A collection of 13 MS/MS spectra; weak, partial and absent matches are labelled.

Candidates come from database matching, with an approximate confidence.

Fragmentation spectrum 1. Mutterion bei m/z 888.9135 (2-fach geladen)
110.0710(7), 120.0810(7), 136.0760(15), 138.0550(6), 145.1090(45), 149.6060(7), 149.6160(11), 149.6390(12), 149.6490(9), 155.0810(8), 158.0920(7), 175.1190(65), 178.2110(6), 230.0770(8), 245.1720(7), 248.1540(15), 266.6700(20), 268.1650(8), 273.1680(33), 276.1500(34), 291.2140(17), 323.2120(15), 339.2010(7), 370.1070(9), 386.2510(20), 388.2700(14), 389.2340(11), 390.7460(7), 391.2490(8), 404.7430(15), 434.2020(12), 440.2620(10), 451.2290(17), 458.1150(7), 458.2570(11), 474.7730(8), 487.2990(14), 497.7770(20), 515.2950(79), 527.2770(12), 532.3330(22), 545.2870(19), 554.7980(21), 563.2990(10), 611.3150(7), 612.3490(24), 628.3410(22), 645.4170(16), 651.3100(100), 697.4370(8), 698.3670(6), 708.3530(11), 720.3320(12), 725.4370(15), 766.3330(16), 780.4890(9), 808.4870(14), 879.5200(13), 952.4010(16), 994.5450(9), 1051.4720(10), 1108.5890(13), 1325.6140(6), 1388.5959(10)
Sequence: (itraq4)-MISSYVGEN(deam)AEFER, 0.99
Annotated peaks:
651.3100  y5
175.1190  y1
145.1090  tag ion
276.1500  b1
545.2870  b4-18
451.2290  y3
952.4010  y8
766.3330  y6
248.1540  a1
136.0760  Y immonium
434.2020  y3-17
458.2570  b3-18
708.3530  b5-18
389.2340  b2
563.2990  b4
1051.4720  y9
1388.5959  y12
158.0920  y1-17
120.0810  F immonium

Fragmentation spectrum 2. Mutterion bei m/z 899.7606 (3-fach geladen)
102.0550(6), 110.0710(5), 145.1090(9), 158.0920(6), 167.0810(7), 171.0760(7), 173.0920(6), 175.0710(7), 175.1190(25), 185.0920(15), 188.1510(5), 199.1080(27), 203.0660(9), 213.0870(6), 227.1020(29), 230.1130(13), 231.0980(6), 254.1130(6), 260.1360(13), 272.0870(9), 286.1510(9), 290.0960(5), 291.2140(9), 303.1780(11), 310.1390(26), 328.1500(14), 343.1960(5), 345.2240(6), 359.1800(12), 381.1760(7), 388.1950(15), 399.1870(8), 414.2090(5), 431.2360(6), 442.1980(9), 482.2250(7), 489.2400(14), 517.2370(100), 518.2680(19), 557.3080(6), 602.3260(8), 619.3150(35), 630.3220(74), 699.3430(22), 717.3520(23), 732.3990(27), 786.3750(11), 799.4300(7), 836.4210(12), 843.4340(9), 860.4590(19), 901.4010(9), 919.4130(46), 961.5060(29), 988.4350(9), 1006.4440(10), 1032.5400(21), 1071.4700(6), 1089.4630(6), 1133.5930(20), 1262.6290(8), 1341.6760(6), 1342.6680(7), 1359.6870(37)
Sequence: (itraq4)-DQELSSDSTTEPETATQLTSQQR via the M+1 peak, 0.99
Annotated peaks:
517.2370  b3
630.3220  b4
919.4130  b7
1359.6870  y12
619.3150  y5
227.1020  int(EP)
961.5060  y8
732.3990  y6
199.1080  int(EP-28)
310.1390  int(TEP-18)
175.1190  y1
717.3520  b5
699.3430  b5-18
1032.5400  y9
1133.5930  y10
860.4590  y7
518.2680  y4
388.1950  b2
489.2400  a3
328.1500  int(TEP)
260.1360  b1
230.1130  int(TQ)
303.1780  y2
786.3750  b6-18
1006.4440  b8
272.0870  int(SSD-18)
286.1510  y2-17
843.4340  y7-17
901.4010  b7-18
203.0660  int(SD)
145.1090  tag ion
988.4350  b8-18
1262.6290  y11
602.3260  a4
399.1870  int(PETA)
1342.6680  y12-17
175.0710  int(SS)
158.0920  y1-17
102.0550  E immonium
213.0870  int(TE-18)
431.2360  y3
173.0920  int(TA)
231.0980  int(TE)
1341.6760  y12-18
290.0960  int(SSD)
414.2090  y3-17
343.1960  int(TQL)

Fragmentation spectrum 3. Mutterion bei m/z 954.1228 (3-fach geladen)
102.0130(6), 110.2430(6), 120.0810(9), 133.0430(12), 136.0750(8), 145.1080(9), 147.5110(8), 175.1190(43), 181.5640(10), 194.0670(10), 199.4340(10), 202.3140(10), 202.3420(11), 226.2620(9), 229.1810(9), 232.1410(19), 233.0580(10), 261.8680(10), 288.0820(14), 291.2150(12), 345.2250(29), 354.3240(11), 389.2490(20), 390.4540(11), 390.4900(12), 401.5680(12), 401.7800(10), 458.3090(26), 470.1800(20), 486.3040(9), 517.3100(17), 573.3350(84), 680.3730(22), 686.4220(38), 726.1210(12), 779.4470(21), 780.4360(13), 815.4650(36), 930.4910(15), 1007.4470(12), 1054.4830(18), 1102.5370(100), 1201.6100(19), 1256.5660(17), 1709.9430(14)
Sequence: (itraq4)-SIIDLEDGDVVAMTSDC(cam)DVYQTLR via the M+1 peak, 0.99
Annotated peaks:
1102.5370  b9
573.3350  b4
175.1190  y1
686.4220  b5
815.4650  b6
345.2250  b2
458.3090  b3
680.3730  y5
779.4470  y6
389.2490  y3
1201.6100  b10
232.1410  b1
1256.5660  y10
517.3100  y4
930.4910  b7
288.0820  int(DGD)
133.0430  C(cam) immonium
145.1080  tag ion
136.0750  Y immonium

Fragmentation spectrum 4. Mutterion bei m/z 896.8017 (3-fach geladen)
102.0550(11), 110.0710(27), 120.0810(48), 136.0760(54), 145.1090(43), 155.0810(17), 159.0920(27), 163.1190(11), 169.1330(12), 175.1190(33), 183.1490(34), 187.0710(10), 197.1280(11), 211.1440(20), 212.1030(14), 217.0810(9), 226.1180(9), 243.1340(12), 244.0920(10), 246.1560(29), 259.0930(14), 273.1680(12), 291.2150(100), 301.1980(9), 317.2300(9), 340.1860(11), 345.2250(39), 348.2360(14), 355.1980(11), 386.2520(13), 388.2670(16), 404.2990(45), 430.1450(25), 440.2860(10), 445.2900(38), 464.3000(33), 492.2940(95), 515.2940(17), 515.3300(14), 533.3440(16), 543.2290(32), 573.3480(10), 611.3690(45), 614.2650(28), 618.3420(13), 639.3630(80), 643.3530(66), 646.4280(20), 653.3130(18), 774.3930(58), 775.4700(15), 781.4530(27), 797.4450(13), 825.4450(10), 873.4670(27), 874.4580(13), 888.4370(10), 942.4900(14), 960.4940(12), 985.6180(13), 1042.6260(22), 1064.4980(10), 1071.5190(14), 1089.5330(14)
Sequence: (itraq4)-QLEQMVSELGGEEAGPLELEIK(itraq4) via the M+1 peak, 0.99
Annotated peaks:
291.2150  y1
643.3530  b4
774.3930  b5
404.2990  y2
145.1090  tag ion
873.4670  b6
1042.6260  y8
646.4280  y4
515.2940  b3
533.3440  y3
775.4700  y5
1089.5330  b8
1071.5190  b8-18
942.4900  b7-18
515.3300  y3-18
386.2520  b2
273.1680  b1
960.4940  b7
340.1860  int(PLE)
102.0550  E immonium
244.0920  int(GGE)
226.1180  int(AGP)

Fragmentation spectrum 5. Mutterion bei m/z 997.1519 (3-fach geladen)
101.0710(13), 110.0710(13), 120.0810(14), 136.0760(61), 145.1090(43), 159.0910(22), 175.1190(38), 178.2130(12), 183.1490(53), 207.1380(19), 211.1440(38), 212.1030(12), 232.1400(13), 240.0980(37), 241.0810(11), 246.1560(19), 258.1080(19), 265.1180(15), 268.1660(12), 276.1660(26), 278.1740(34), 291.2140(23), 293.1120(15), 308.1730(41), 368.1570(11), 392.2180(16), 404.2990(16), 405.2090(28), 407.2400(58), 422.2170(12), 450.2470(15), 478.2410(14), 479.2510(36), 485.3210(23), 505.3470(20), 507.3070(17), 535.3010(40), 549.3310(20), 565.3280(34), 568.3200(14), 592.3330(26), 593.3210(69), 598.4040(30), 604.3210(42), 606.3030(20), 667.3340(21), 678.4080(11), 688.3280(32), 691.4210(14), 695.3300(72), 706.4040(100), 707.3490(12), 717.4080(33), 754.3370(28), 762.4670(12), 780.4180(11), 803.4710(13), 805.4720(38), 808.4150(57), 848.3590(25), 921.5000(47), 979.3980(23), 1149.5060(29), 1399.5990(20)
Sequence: (itraq4)-YNLC(cam)IIPIGGGTSVSYGLMC(cam)PADETR via the M+1 peak, 0.99
Annotated peaks:
695.3300  b4
136.0760  Y immonium
808.4150  b5
921.5000  b6
145.1090  tag ion
308.1730  b1
535.3010  b3
175.1190  y1
688.3280  y6
1149.5060  y10
405.2090  y3
276.1660  y2
848.3590  y7
979.3980  y8
667.3340  a4
1399.5990  y12
507.3070  a3
422.2170  b2
268.1660  int(PIG)
780.4180  a5

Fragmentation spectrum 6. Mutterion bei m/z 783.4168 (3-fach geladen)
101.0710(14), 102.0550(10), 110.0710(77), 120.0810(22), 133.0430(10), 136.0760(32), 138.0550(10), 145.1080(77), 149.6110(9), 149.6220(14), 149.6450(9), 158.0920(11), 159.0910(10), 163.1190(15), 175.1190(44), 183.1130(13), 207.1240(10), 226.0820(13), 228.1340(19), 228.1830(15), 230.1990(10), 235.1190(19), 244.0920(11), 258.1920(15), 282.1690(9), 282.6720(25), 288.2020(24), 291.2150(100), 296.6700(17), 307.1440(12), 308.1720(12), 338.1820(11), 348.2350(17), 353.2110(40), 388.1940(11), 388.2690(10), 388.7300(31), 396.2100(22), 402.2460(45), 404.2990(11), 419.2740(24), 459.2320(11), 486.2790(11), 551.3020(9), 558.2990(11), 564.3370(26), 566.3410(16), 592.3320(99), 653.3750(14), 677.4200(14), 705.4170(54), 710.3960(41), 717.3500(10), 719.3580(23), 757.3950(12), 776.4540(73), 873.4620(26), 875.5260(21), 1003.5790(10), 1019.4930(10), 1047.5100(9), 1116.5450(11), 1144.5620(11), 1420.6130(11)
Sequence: (itraq4)-HGGPVIAVQVENEYGSFQK(itraq4) via the M+1 peak, 0.99
Annotated peaks:
291.2150  y1
592.3320  b5
145.1080  tag ion
110.0710  H immonium
776.4540  b7
705.4170  b6
402.2460  y2-17
710.3960  y5
353.2110  b6^2+
136.0760  Y immonium
388.7300  b7^2+
564.3370  a5
873.4620  y6
419.2740  y2
396.2100  b3
120.0810  F immonium
875.5260  b8
228.1340  int(VQ)
296.6700  b5^2+
566.3410  y3
677.4200  a6
653.3750  y4
101.0710  Q immonium
226.0820  int(EN-18)
244.0920  int(EN)
1116.5450  y8
102.0550  E immonium
1003.5790  b9
282.1690  b1

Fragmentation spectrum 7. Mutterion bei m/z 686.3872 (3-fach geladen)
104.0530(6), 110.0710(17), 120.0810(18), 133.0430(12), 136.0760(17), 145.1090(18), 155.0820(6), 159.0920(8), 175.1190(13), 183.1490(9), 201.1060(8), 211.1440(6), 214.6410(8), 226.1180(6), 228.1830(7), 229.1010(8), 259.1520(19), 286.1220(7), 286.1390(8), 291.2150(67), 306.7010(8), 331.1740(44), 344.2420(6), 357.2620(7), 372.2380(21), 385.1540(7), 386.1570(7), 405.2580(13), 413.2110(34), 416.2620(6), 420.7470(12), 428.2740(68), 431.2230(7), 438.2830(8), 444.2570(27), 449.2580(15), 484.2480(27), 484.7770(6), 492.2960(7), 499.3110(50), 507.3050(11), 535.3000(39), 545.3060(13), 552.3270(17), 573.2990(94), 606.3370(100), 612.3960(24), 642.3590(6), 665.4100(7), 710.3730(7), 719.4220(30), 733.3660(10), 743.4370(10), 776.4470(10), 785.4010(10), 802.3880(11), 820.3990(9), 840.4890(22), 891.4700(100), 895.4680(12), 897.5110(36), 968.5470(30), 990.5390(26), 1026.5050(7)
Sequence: (itraq4)-NIYAIGDVVAGPMLAHK(itraq4), 0.99
Annotated peaks:
606.3370  b4
891.4700  b7
428.2740  y2
291.2150  y1
499.3110  y3
535.3000  b3
897.5110  y7
968.5470  y8
719.4220  b5
990.5390  b8
612.3960  y4
840.4890  y6
372.2380  b2
259.1520  b1
145.1090  tag ion
136.0760  Y immonium
110.0710  H immonium
449.2580  y7^2+
420.7470  y6^2+
507.3050  a3
743.4370  y5
776.4470  b6
286.1390  int(IGD)
306.7010  y4^2+
214.6410  y2^2+
229.1010  int(PM)
201.1060  int(PM-28)
286.1220  int(GPM)
484.7770  y8^2+
155.0820  int(GP)
104.0530  M immonium
226.1180  int(AGP)
344.2420  a2

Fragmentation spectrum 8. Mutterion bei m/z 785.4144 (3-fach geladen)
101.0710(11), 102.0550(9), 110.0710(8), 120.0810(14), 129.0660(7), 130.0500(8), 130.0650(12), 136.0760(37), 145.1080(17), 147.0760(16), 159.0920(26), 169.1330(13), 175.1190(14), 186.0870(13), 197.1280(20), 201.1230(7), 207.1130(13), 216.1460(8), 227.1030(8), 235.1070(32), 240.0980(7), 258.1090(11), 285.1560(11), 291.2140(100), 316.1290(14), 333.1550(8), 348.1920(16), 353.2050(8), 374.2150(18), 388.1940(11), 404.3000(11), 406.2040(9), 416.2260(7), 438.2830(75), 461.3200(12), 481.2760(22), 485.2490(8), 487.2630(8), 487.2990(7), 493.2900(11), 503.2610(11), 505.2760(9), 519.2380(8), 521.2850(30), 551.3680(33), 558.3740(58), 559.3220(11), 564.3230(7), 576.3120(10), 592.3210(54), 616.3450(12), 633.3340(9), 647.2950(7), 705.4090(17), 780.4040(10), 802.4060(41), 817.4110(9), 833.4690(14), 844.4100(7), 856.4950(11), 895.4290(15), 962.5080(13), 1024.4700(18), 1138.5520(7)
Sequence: (itraq4)-AAESLADPTEYENLFPGLK(itraq4) via the M+1 peak, 0.98
Annotated peaks:
291.2140  y1
558.3740  y4
802.4060  b7
136.0760  Y immonium
145.1080  tag ion
120.0810  F immonium
616.3450  b5
461.3200  y3
503.2610  b4
404.3000  y2
102.0550  E immonium
216.1460  b1
485.2490  b4-18
416.2260  b3

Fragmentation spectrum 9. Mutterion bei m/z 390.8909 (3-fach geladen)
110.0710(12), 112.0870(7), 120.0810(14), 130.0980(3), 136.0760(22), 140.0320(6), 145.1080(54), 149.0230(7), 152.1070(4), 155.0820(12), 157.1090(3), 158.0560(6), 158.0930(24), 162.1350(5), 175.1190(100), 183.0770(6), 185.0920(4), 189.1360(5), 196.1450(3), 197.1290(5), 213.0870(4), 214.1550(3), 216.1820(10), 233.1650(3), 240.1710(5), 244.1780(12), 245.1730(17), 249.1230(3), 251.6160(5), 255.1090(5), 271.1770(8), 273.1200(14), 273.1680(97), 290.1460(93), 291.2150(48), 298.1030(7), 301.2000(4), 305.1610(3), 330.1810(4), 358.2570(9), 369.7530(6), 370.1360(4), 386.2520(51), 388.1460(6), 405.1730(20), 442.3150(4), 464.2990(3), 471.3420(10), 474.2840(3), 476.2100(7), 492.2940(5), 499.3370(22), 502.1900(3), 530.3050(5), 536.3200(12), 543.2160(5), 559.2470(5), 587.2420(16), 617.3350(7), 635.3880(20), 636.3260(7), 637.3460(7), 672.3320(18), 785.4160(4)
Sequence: (itraq4)-QLLLT(-h2o)ADDR, 0.90
Annotated peaks:
175.1190  y1
273.1680  b1
290.1460  y2
145.1080  tag ion
386.2520  b2
158.0930  y1-17
499.3370  b3
405.1730  y3
672.3320  y6
245.1730  a1
273.1200  y2-17
155.0820  int(T(-h2o)A)
471.3420  a3
358.2570  a2
112.0870  R-17 immonium
476.2100  y4
388.1460  y3-17
559.2470  y5
197.1290  int(LT(-h2o))
785.4160  y7
157.1090  y1-18

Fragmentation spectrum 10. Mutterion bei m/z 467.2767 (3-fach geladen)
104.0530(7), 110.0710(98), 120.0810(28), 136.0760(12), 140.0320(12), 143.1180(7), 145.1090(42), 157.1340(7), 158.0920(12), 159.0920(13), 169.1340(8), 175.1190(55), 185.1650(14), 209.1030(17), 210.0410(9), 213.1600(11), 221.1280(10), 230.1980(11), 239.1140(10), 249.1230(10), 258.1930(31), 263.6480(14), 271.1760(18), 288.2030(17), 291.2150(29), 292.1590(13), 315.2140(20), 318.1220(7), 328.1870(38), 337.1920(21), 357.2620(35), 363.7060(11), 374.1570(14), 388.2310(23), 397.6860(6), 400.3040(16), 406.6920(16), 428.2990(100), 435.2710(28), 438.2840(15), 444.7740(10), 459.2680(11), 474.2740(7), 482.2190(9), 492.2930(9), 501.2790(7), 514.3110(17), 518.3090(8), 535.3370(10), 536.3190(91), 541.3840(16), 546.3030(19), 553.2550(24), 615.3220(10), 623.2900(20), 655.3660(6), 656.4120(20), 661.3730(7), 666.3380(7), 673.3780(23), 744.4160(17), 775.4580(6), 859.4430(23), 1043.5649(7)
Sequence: (itraq4)-IVALN(deam)AHTFLR, 0.99
Annotated peaks:
428.2990  b3
110.0710  H immonium
536.3190  y4
175.1190  y1
145.1090  tag ion
328.1870  y5-18^2+
357.2620  b2
258.1930  b1
435.2710  y3
120.0810  F immonium
859.4430  y7
673.3780  y5
337.1920  y5^2+
656.4120  b5
271.1760  y2-17
288.2030  y2
744.4160  y6
209.1030  int(AH)
541.3840  b4
400.3040  a3
158.0920  y1-17
363.7060  y6-18^2+
230.1980  a1
249.1230  int(TF)
221.1280  int(TF-28)
239.1140  int(HT)
518.3090  y4-18
1043.5649  y9
474.2740  b8-18^2+
655.3660  y5-18

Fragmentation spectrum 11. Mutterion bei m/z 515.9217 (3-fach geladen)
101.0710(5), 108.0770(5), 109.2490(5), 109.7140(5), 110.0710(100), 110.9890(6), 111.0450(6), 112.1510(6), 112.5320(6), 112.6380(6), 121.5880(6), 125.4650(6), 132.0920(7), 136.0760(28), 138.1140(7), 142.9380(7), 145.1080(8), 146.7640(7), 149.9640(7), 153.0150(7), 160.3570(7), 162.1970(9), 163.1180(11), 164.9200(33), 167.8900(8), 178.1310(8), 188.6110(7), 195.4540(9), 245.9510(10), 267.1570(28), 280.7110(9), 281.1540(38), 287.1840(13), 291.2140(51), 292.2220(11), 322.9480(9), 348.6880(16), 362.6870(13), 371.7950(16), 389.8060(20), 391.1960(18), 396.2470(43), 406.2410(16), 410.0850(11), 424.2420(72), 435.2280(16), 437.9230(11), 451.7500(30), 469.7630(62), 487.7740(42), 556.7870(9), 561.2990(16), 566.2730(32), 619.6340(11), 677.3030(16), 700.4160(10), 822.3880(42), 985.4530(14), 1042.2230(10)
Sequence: (itraq4)-AAHHYGAQC(cam)DK(itraq4), 0.99
Annotated peaks:
110.0710  H immonium
424.2420  b3
291.2140  y1
396.2470  a3
822.3880  y6
281.1540  b4^2+
566.2730  y3
136.0760  Y immonium
391.1960  b6^2+
406.2410  y2
561.2990  b4
677.3030  y4-17
985.4530  y7
362.6870  b5^2+
287.1840  b2
145.1080  tag ion
101.0710  Q immonium

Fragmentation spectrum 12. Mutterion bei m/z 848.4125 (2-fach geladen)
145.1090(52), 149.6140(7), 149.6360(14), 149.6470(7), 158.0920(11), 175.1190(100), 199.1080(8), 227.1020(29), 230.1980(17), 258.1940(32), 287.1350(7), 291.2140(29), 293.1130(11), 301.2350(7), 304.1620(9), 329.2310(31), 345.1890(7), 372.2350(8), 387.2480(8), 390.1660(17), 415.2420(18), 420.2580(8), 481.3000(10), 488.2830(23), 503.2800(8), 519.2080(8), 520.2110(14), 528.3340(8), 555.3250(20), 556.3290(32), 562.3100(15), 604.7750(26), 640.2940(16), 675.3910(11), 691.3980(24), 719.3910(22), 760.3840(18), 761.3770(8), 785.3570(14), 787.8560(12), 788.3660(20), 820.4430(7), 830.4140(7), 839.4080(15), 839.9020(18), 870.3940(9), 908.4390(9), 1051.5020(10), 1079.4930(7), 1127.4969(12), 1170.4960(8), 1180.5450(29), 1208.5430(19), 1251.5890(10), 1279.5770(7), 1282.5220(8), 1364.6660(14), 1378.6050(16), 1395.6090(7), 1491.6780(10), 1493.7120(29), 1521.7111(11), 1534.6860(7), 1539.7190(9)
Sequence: (itraq4)-IGGHGAEYGAEALER, carrying a sodium ion in place of a proton (+21.982 Da) at an undetermined site, 0.90
Annotated peaks:
175.1190  y1
145.1090  tag ion
258.1940  b1
1493.7120  a14
1180.5450  a11
604.7750  b11^2+
488.2830  y4
1208.5430  b11
839.9020  p-17^2+
230.1980  a1
640.2940  b12^2+
839.4080  p-18^2+
158.0920  y1-17
1521.7111  b14
1251.5890  a12
1051.5020  a10
908.4390  y8
304.1620  y2
372.2350  b3
1170.4960  y11-17
287.1350  y2-17
1279.5770  b12
1079.4930  b10

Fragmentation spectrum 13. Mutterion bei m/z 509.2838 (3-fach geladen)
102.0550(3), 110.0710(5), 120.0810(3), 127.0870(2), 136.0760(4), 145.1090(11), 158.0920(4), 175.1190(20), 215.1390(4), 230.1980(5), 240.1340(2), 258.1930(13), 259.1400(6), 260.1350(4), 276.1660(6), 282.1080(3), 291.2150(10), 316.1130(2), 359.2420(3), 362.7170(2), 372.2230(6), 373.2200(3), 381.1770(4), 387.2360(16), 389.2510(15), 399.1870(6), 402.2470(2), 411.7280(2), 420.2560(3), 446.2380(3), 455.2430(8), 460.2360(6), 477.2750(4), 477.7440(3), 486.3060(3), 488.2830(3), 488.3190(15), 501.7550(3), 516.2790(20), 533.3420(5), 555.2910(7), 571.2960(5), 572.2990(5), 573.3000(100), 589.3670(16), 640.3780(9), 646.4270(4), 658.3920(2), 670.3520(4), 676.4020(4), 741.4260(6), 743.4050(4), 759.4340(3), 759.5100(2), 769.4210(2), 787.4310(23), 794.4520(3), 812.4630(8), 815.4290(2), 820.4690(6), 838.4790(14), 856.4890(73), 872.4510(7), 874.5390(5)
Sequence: (itraq4)-LEEGPPTS(-h2o)TVLTR, 0.45; else (itraq4)-LEEGPPT(-h2o)STVLTR, 0.40
The peaks do not settle the modification site.
Annotated peaks under the best match:
573.3000  b4
856.4890  y8
175.1190  y1
516.2790  b3
589.3670  y5
387.2360  b2
488.3190  y4
389.2510  y3
838.4790  y8-18
258.1930  b1
145.1090  tag ion
640.3780  y6-18
555.2910  b4-18
259.1400  y2-17
276.1660  y2
741.4260  y7-18
372.2230  y3-17
230.1980  a1
670.3520  b5
158.0920  y1-17
215.1390  int(LT)
477.2750  y9^2+
381.1770  int(EGPP)
759.4340  y7
359.2420  a2
102.0550  E immonium
488.2830  a3
658.3920  y6
316.1130  int(EEG)

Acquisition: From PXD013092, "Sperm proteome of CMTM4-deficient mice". Sampled organism(s): Mus musculus. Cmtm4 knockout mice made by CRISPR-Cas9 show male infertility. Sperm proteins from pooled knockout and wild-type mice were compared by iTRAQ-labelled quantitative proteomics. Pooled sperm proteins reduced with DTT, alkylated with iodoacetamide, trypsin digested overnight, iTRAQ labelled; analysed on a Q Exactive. Experimental condition: material: sperm; itraq mix: Cmtm4 knockout and wild type. enzyme=trypsin. Mass spectrometer: Q Exactive.